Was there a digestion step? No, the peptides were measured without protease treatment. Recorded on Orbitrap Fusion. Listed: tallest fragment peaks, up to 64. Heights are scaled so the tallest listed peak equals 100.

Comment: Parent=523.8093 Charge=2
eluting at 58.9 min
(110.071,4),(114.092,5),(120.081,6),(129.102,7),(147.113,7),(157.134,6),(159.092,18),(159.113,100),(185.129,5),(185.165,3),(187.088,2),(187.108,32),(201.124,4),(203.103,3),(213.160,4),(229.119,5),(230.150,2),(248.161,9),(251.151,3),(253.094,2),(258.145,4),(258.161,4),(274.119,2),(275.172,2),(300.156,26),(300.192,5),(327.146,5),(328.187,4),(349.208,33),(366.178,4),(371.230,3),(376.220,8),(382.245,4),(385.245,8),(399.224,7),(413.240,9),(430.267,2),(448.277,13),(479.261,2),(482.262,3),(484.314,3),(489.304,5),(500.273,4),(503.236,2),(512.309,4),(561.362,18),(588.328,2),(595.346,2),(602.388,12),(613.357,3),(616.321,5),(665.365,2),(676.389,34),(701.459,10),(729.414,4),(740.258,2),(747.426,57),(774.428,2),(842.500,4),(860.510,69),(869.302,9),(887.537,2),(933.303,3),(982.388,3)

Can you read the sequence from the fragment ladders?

With m/z 523.8093 and charge 2+, the precursor has a neutral mass of 1045.604 Da.

Reading the y ions from the C-terminus, with water plus a proton (19.018) as the start:
y1 147.113: +128.095 = K
y2 248.161: +101.048 = T
y3 349.208: +101.047 = T
y4 448.277: +99.069 = V
y5 561.362: +113.085 = L/I
y6 676.389: +115.027 = D
y7 747.426: +71.037 = A
y8 860.510: +113.084 = L/I
Delta mass, final y ion to intact peptide (MH+): 186.10 = a gap that could be S + V

b ions: N-terminus first, starting mass one proton (1.007):
b2 187.108: +186.101 = a gap that could be S + V
b3 300.192: +113.084 = L/I
b4 371.230: +71.038 = A

What the steps support is {186.101}LADLVTTK; they leave the rest open. Any L could be I.

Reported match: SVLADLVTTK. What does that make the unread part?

SV weighs 186.100, for the gap of 186.101.
The whole peptide comes to 1045.602 Da, against 1045.604 measured.

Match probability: 99%
Fragment assignments:
159.11 a2
860.51 y8
747.43 y7
676.39 y6
349.21 y3
187.11 b2
300.16 internal LAD
561.36 y5
448.28 y4
248.16 y2
413.24 internal LADL
399.22 internal VLAD
129.10 y1-H2O
147.11 y1
157.13 internal LA-CO
300.19 b3
185.13 internal LA
229.12 internal DL
213.16 internal VL
729.41 y7-H2O
842.50 y8-H2O
201.12 internal VT
328.19 internal DLV
185.17 internal VL-CO
203.10 internal TT
371.23 b4
230.15 y2-H2O
430.27 y4-H2O